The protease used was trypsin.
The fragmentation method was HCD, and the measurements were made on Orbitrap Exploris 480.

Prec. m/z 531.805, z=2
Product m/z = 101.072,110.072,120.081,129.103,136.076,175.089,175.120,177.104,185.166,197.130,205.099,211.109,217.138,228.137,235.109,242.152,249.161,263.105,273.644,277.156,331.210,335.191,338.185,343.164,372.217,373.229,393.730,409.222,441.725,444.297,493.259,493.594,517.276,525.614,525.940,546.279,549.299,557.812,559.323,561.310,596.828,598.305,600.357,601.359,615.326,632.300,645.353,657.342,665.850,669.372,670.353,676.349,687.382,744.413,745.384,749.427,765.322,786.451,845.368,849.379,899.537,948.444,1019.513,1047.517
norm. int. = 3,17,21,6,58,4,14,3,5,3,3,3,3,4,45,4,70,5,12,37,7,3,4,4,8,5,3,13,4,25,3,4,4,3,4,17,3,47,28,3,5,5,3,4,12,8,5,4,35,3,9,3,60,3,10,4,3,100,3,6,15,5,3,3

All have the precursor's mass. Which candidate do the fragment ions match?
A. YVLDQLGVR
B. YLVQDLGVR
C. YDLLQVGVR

B, i.e. YLVQDLGVR. Match counts for b and y ions: 5 for A, 9 for B and 3 for C.

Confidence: 99%
Matched peaks:
| m/z | ion |
|---|---|
| 101.072 | imm(Q) |
| 136.076 | imm(Y) |
| 175.120 | y1 |
| 228.137 | int(VQ) |
| 249.161 | a2 |
| 277.156 | b2 |
| 331.210 | y3 |
| 335.191 | y6-H2O²⁺ |
| 343.164 | int(VQD) |
| 393.730 | y7²⁺ |
| 444.297 | y4 |
| 559.323 | y5 |
| 669.372 | y6-H2O |
| 670.353 | y6-NH3 |
| 687.382 | y6 |
| 786.451 | y7 |
| 899.537 | y8 |
Likely also present: DFTDVRDVVHAYR, 3+, precursor 531.60. Ions: b2 263.105, y2 338.185, y3 409.222, y4 546.279, y5 645.353, b7 849.379, b8 948.444, b9 1047.517